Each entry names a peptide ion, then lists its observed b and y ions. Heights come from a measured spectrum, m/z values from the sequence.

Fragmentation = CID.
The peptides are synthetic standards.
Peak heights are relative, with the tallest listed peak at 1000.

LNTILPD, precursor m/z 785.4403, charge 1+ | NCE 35
{231.098, 20} = y2
{329.182, 60} = b3
{344.182, 90} = y3
{442.266, 280} = b4
{555.350, 1000} = b5
{558.313, 20} = y5
{652.403, 40} = b6

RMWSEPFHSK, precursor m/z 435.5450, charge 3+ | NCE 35
{147.113, 50} = y1
{234.145, 30} = y2
{281.134, 10} = b4^2+
{288.149, 70} = b2
{308.166, 540} = y5^2+
{345.655, 30} = b5^2+
{371.204, 80} = y3
{372.687, 30} = y6^2+
{394.181, 20} = b6^2+
{416.203, 1000} = y7^2+
{474.228, 180} = b3
{509.243, 10} = y8^2+
{518.272, 80} = y4
{536.245, 40} = b8^2+
{561.260, 190} = b4
{574.763, 10} = y9^2+
{579.761, 120} = b9^2+
{615.325, 620} = y5
{690.303, 290} = b5
{744.367, 10} = y6

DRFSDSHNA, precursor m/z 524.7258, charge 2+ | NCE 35
{204.098, 82} = y2
{272.135, 47} = b2
{341.157, 35} = y3
{423.180, 388} = b7^2+
{428.189, 447} = y4
{467.212, 400} = y8^2+
{480.202, 1000} = b8^2+
{506.236, 129} = b4
{543.216, 24} = y5
{621.263, 765} = b5
{708.295, 118} = b6
{777.316, 47} = y7
{845.354, 259} = b7

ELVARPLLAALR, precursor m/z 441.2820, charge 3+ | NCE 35
{175.119, 70} = y1
{180.124, 10} = y3^2+
{215.642, 200} = y4^2+
{243.134, 70} = b2
{272.184, 220} = y5^2+
{285.174, 20} = b5^2+
{288.203, 190} = y2
{328.726, 20} = y6^2+
{342.202, 80} = b3
{359.240, 470} = y3
{377.253, 170} = y7^2+
{390.242, 50} = b7^2+
{413.239, 270} = b4
{430.277, 1000} = y4
{455.303, 840} = y8^2+
{482.303, 30} = b9^2+
{490.822, 960} = y9^2+
{517.821, 40} = b10^2+
{540.356, 410} = y10^2+
{543.361, 370} = y5
{569.341, 40} = b5
{574.364, 70} = b11^2+
{596.898, 30} = y11^2+
{656.445, 50} = y6
{753.498, 50} = y7